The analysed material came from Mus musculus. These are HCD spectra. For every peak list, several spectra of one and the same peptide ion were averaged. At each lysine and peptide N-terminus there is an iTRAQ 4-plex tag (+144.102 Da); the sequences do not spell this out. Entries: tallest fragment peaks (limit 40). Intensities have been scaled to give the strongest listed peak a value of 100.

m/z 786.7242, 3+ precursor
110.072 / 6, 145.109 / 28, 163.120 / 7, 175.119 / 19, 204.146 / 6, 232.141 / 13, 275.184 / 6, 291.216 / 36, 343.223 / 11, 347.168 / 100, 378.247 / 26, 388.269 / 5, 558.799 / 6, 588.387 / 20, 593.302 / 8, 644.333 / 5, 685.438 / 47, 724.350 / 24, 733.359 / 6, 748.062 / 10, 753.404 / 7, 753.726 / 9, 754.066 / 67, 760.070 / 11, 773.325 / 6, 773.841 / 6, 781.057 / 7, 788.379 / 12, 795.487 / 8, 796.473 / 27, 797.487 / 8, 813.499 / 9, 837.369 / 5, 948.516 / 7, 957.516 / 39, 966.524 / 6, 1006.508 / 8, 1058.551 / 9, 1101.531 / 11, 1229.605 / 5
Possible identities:
#1 SDPSLTSQRS[Phospho]FDQPPLSK (confidence 0.55)
#2 SDPSLT[Phospho]SQRSFDQPPLSK (confidence 0.20)
#3 SDPSLTS[Phospho]QRSFDQPPLSK (confidence 0.20)
#4 SDPS[Phospho]LTSQRSFDQPPLSK (confidence 0.05)
These differ only in where the modification sits.
From protein: Arf-GAP with Rho-GAP domain, ANK repeat and PH domain-containing protein 3 (Arap3, Q8R5G7)
Position in protein: 1429-1446
Fragment assignments, taking the likeliest candidate: 145.11: tag ion, 204.15: a1, 232.14: b1, 291.22: y1, 343.22: y5²⁺, 347.17: b2, 378.25: y2, 558.80: b9²⁺, 588.39: y4, 593.30: b10-H3PO4²⁺, 644.33: b5, 685.44: y5, 724.35: b12-H3PO4²⁺, 754.07: precursor-H3PO4³⁺, 781.06: precursor-NH3³⁺, 788.38: b13-H3PO4²⁺, 795.49: y6-H2O, 796.47: y6-NH3, 797.49: y6-NH3 M+1, 813.50: y6, 837.37: b13²⁺, 957.52: y16-H3PO4²⁺, 1006.51: y16²⁺, 1058.55: y8-NH3